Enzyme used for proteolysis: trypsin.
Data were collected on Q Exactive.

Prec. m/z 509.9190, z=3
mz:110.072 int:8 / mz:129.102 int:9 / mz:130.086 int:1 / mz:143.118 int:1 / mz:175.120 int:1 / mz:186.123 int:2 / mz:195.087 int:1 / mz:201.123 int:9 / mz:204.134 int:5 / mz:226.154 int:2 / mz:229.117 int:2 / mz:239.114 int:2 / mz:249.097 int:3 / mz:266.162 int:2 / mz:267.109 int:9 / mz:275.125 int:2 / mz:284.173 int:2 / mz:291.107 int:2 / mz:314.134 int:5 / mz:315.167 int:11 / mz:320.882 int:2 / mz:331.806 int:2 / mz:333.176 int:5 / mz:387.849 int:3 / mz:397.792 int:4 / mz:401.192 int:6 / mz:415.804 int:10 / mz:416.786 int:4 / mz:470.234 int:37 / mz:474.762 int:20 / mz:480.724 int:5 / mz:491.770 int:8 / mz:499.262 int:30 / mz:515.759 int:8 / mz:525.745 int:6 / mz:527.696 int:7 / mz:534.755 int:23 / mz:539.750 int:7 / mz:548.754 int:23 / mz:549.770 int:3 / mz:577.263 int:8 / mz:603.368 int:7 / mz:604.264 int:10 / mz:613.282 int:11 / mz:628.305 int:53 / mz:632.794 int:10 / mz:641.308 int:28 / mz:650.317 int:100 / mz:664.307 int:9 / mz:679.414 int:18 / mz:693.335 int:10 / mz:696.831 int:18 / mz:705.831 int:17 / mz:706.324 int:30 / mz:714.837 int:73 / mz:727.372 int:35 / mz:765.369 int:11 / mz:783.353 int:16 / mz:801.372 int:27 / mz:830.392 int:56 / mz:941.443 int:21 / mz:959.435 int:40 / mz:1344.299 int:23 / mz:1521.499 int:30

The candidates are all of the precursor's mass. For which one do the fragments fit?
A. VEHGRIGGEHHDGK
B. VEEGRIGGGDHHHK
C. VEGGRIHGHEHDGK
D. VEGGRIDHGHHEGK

VEGGRIDHGHHEGK, listed as D. Tally of matched b and y ions: 4 for A, 4 for B, 5 for C and 11 for D.

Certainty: almost certain, 99%
Identified fragments: {"110.072": "imm. H", "129.102": "y(1)-H2O", "130.086": "y(1)-NH3", "186.123": "y(2)-H2O", "195.087": "internal HG", "201.123": "a(2)", "204.134": "y(2)", "229.117": "b(2)", "239.114": "internal HE-CO", "249.097": "internal HE-H2O", "267.109": "internal HE", "275.125": "internal HH", "315.167": "y(3)-H2O", "333.176": "y(3)", "401.192": "y(7)^2", "470.234": "y(4)", "499.262": "b(5)", "641.308": "y(12)-H2O^2", "650.317": "y(12)^2", "664.307": "y(6)", "705.831": "y(13)-H2O^2", "706.324": "y(13)-NH3^2", "714.837": "y(13)^2", "727.372": "b(7)", "801.372": "y(7)"}